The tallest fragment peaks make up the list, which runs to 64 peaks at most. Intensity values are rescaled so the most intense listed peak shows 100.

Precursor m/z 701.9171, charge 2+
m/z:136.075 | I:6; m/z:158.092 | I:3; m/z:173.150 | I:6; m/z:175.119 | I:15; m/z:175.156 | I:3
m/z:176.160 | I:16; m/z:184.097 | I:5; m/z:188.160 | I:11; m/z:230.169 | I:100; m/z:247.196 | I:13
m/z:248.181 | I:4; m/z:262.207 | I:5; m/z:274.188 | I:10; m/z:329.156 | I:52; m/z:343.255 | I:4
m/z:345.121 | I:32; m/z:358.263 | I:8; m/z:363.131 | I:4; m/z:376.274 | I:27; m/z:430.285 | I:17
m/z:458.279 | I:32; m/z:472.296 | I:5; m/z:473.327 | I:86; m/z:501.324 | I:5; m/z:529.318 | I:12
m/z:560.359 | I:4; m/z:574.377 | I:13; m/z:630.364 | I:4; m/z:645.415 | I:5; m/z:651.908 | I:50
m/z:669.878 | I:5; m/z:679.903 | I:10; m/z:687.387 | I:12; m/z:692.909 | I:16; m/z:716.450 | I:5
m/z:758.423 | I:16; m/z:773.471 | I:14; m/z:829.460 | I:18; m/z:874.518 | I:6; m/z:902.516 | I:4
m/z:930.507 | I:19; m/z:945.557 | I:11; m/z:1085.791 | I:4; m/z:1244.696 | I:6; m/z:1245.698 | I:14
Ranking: {"(+229.16)-K(+100.02)ATGAATPK(+229.16)": "90%"}
Elemental formula: C56[13C]8H109N13[15N]2O19
Monoisotopic mass: 1401.8233 Da
Share of listed intensity explained: 60%
Cleavages seen: 8 of 8
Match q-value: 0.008
Observed mass: 1401.820 Da
Stretches of unproven order: none
Ion assignments:
y1: 376.27
y2: 473.33
y3: 574.38
y4: 645.42
y5: 716.45
y6: 773.47
y7: 874.52
y8: 945.56
b1: 458.28
b2: 529.32
b3: 630.36
b4: 687.39
b5: 758.42
b6: 829.46
b7: 930.51
y1-H2O: 358.26
a1: 430.29
a2: 501.32
a7: 902.52
p-H2O^2+: 692.91
cleaved tag: 230.17

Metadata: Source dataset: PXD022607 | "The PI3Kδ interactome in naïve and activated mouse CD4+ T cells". Sample: Mus musculus. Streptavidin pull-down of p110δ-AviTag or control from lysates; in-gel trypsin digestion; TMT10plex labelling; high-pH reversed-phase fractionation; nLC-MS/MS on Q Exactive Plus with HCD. Recorded for this sample: material: CD4+ T cell blasts; extract: streptavidin affinity purification; mixed: p110δ-AviTag vs control pull-down, unstimulated vs TCR-stimulated. The protease here was trypsin. Instrument: Q Exactive Plus; fragmentation: HCD.